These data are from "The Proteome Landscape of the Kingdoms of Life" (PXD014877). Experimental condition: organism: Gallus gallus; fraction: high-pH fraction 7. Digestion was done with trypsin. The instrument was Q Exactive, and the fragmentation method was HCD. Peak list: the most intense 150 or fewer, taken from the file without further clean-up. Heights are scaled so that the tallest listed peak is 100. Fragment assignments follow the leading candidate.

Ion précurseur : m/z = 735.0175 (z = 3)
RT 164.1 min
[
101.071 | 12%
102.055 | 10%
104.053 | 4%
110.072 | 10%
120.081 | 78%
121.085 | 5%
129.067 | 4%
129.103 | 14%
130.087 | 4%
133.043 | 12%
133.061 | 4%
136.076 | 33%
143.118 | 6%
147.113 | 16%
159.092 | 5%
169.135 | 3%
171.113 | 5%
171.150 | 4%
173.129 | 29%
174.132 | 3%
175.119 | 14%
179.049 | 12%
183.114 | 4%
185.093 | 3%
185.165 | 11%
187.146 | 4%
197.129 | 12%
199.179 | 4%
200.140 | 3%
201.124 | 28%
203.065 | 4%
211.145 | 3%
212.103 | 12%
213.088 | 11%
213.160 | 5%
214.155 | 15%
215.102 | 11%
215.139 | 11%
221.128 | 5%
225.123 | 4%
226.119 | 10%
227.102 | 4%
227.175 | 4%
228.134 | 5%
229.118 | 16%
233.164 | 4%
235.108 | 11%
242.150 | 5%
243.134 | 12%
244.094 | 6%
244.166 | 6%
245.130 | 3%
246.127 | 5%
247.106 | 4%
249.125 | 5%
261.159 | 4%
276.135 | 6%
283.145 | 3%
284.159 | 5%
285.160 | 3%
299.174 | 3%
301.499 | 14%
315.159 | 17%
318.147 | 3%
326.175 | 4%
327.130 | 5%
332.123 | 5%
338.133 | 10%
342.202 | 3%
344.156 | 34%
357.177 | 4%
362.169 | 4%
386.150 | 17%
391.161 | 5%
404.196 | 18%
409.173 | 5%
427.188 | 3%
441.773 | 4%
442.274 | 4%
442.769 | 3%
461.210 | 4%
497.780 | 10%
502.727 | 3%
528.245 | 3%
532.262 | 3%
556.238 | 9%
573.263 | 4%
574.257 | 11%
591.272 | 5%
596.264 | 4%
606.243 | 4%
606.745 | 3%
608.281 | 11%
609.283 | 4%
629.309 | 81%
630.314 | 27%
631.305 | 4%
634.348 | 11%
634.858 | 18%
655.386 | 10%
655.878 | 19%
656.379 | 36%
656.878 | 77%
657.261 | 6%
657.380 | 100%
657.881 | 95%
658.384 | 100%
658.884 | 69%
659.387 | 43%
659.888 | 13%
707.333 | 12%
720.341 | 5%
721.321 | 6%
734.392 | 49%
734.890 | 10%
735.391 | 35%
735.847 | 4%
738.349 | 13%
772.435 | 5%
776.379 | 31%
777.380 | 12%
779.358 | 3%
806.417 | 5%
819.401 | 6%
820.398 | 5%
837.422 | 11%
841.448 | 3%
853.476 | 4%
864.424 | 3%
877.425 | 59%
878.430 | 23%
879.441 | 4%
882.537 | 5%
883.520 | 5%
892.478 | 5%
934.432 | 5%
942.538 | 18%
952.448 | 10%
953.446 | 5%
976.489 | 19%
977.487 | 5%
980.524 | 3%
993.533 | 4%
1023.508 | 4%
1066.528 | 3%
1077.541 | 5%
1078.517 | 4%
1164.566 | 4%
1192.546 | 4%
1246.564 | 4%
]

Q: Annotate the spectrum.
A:
y(1) +K: 147.11
y(2) +P: 244.17
y(3) +C[Carbamidomethyl]: 404.20
y(4) +Q: 532.26
y(5) +P: 629.31
y(5)²⁺: 315.16
y(6) +F: 776.38
y(7) +T: 877.43
y(8) +V: 976.49
y(9) +T: 1077.54
y(10) +S: 1164.57
b(2) +QI: 242.15
b(3) +D: 357.18
b(5) +SF: 591.27
b(6) +F: 738.35
b(7) +V: 837.42
b(8) +D: 952.45
y(1)-H2O: 129.10
y(1)-NH3: 130.09
b(2)-NH3: 225.12
b(4)-NH3: 427.19
b(5)-H2O: 573.26
b(5)-NH3: 574.26
b(6)-H2O: 720.34
b(6)-NH3: 721.32
b(7)-H2O: 819.40
b(8)-H2O: 934.43
a(1): 101.07
a(2): 214.16
internal-FVD: 362.17
internal-PQC[Carbamidomethyl]: 386.15
Imm-F: 120.08
Imm-C(cam): 133.04
Imm-F+i: 121.09
y(5)+i: 630.31
y(6)+i: 777.38
b(7)-H2O+i: 820.40
y(7)+i: 878.43
b(8)+i: 953.45
y(8)+i: 977.49

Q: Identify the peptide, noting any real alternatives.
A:
  QIDSFFVDSSTVTFPQC[Carbamidomethyl]PK, probability 99%

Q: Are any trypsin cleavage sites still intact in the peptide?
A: Missed cleavages: none.

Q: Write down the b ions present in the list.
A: b2, b3, b5, b6, b7 and b8.

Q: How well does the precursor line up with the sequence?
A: Compared with the calculated m/z (735.0174), the error amounts to +0.2 ppm.

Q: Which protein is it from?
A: Kinesin family member 15 (KIF15, A0A8V0Z5V9, Gallus gallus), residues 1136 to 1154.